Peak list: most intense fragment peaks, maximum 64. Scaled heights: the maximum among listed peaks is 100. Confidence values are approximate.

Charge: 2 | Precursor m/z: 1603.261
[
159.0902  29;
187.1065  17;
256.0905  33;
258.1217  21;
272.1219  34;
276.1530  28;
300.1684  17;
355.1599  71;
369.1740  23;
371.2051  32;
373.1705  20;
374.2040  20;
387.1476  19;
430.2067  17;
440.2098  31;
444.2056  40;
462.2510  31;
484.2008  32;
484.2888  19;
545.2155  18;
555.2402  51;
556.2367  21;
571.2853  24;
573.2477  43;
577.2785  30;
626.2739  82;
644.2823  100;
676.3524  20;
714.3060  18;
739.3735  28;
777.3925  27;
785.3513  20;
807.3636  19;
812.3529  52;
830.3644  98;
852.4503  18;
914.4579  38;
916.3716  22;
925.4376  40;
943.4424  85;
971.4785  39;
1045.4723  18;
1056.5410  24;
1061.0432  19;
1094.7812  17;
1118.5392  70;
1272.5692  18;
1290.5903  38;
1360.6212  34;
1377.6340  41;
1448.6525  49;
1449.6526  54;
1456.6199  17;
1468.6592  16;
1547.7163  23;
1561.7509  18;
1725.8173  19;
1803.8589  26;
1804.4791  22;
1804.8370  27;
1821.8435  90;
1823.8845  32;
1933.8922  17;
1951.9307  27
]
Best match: DASVAEAWLIAQEPYLASGDFGHTVDSVEK
Assignment confidence: high, 90%
Not ruled out: none found
Mods: none; Chemical formula: C143H213N35O49; Calculated mass: 3204.5251 Da; Matched intensity: 74%; From protein: Spectrin beta chain, erythrocytic (SPTB, P11277); Species: Homo sapiens; Observed mass: 3204.507 Da
Annotated peaks: b7 (644.2823) | b8 (830.3644) | y17 (1821.8435) | b9 (943.4424) | b7-H2O (626.2739) | b4-H2O (355.1599) | y10 (1118.5392) | y14 iso1 (1449.6526) | b8-H2O (812.3529) | b6-H2O (555.2402) | y14 (1448.6525) | b6 (573.2477) | y13 (1377.6340) | b9-H2O (925.4376) | b5 (444.2056) | y9 (971.4785) | y8 (914.4579) | y12 (1290.5903) | int. AEA (272.1219) | b3-H2O (256.0905) | int. AWL (371.2051) | y4 (462.2510) | y5 (577.2785) | immonium W (159.0902) | y2 (276.1530) | y17-NH3 (1804.8370) | y7 (777.3925) | y17-H2O (1803.8589) | b10 (1056.5410) | int. AW (258.1217) | int. PYL (374.2040) | b4 (373.1705) | y6 (676.3524) | int. AWLI (484.2888) | y15 (1561.7509) | y12-H2O (1272.5692) | y18-NH3 (1933.8922) | int. WL (300.1684) | int. SV (187.1065)

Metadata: The sample material stems from Homo sapiens. Experimental condition: clinical group: histologically normal; time: fetal; material: heart; extract: basic reversed-phase peptide fractionation; method: basic reversed-phase fractionation, LTQ Orbitrap Elite; fraction: 04. The digest was prepared with trypsin. Which fragmentation method? HCD.